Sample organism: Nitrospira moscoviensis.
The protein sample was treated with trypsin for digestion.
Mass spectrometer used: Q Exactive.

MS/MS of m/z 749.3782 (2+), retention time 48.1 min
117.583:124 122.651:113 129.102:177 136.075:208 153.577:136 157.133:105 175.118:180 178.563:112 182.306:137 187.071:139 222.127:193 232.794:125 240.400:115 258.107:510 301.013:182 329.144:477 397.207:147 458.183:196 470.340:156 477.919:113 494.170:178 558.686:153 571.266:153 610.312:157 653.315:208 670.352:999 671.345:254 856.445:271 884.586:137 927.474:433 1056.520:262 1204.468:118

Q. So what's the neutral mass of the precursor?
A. The m/z less the proton mass (1.00728), all multiplied by 2, is 1496.742 Da.

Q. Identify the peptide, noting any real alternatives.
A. DAAALEASVPPETAR, firm, 99%

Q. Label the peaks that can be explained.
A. 175.118 y1+ +R; 670.352 y6+; 856.445 y8+ +SV; 927.474 y9+ +A; 1056.520 y10+ +E; 187.071 b2+ +DA; 258.107 b3+ +A; 329.144 b4+ +A; 571.266 b6+ +LE; 653.315 y6-NH3+

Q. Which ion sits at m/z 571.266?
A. Peak at m/z 571.266, assigned b6+: the first 6 residues (DAAALE), charge 1+.